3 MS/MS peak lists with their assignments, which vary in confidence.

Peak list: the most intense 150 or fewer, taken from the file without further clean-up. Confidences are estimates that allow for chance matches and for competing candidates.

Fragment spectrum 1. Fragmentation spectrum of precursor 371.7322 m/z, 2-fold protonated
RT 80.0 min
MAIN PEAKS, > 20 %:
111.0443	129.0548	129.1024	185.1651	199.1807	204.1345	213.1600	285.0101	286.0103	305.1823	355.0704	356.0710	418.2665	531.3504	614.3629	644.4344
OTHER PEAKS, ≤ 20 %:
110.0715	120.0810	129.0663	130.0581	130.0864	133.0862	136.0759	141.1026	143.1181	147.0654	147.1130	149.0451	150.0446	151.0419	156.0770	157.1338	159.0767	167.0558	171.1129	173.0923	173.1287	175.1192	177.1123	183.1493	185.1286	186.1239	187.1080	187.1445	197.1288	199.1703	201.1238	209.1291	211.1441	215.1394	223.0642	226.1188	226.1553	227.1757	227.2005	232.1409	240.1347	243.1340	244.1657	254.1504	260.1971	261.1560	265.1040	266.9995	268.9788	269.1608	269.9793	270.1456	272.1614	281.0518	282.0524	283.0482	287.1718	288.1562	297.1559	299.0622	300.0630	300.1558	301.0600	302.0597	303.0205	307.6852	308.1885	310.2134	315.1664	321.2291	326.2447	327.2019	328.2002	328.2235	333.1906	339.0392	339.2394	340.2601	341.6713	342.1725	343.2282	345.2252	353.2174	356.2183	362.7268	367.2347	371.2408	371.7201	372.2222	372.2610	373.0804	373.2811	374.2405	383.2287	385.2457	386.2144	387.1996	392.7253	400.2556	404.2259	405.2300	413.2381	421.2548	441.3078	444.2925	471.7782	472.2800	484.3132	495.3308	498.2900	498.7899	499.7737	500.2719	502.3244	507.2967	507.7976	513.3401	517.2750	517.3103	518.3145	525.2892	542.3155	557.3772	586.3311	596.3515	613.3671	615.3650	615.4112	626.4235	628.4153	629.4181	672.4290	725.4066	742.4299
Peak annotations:
175.1192	y1
197.1288	b4-NH3^2
209.1291	b2-NH3
226.1553	b2
307.6852	y6^2
308.1885	y6^2+i
321.2291	b3-H2O
333.1906	y3
339.2394	b3
362.7268	parent-H2O^2
386.2144	y4-H2O
387.1996	y4-NH3
404.2259	y4
405.2300	y4+i
517.3103	y5
518.3145	y5+i
596.3515	y6-H2O
614.3629	y6
615.3650	y6+i
Candidates:
1. KPIASAR (85%)

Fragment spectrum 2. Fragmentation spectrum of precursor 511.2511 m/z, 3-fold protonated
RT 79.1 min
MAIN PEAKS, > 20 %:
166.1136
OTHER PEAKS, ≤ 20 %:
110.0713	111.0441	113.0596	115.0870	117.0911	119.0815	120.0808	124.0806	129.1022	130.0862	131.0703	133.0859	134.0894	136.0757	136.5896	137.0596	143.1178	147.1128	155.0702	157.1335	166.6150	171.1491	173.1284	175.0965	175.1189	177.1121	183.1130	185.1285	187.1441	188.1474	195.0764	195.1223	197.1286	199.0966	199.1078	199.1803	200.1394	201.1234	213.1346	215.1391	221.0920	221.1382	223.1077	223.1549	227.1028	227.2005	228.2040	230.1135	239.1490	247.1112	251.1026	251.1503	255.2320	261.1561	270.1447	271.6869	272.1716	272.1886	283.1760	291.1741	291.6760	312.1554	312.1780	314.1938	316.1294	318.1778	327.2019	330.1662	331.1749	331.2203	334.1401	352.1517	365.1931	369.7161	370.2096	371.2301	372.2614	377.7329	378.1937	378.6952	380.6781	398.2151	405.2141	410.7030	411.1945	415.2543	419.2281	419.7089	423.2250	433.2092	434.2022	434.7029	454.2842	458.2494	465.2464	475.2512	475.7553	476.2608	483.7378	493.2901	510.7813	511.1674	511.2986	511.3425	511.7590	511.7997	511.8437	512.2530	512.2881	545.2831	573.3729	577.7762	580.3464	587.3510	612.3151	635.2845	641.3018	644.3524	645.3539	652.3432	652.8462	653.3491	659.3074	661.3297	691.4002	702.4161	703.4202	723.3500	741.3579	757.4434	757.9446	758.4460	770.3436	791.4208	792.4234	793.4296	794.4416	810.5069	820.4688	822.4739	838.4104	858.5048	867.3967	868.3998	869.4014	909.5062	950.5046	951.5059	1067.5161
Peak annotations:
110.0713	immonium H
136.0757	immonium Y
175.1189	y1
187.1441	a2
188.1474	a2+i
197.1286	b2-H2O
215.1391	b2
312.1780	y2
434.2022	y7^2
434.7029	y7^2+i
483.7378	y8^2
577.7762	y10^2
641.3018	y5
659.3074	y11^2
770.3436	y6
867.3967	y7
868.3998	y7+i
869.4014	y7+2i
1067.5161	y9
Candidates:
1. TLYSTVPEEAEHR (90%)

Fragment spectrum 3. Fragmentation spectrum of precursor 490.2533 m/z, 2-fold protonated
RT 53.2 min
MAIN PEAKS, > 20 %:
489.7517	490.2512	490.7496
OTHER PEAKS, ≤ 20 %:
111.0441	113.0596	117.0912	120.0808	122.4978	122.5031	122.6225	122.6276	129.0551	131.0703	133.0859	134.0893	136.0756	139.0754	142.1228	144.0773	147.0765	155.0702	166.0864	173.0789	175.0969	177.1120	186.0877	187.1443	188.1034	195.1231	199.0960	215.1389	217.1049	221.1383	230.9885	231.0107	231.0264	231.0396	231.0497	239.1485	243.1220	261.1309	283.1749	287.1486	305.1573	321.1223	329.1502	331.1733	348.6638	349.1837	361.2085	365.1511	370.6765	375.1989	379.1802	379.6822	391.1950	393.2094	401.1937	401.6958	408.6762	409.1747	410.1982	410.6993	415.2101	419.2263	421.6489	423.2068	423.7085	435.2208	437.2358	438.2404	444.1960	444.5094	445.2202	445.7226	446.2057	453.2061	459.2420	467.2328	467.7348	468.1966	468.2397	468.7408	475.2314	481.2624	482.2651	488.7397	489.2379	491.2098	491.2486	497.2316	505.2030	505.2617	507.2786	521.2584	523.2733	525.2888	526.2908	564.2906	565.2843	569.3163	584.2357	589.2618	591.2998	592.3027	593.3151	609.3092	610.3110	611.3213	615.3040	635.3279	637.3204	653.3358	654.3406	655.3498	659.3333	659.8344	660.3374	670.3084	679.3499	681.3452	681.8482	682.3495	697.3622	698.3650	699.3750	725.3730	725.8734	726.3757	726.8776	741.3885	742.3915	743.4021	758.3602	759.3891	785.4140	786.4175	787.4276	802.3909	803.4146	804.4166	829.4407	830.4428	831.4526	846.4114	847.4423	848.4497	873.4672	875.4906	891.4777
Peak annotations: none made
Candidates: not identified

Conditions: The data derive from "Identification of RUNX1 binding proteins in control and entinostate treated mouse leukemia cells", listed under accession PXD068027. Organism: Mus musculus. Nuclear lysate anti-RUNX1 immunoprecipitation; chloroform/methanol cleanup, DTT/iodoacetamide, trypsin digestion, C18 cleanup; nano-LC C18 50 cm, 155 min gradient. Recorded for this sample: strain: CM+ leukemia cells (Cbfb+/56M, Mx1-Cre+), mixed C57BL/6;129S background; material: leukemia cells, nuclear lysate; health: acute myeloid leukemia; treatment: entinostat; time: 24 h; extract: anti-RUNX1 immunoprecipitation. Digestion was done with trypsin. Measured on Orbitrap Fusion Lumos (HCD).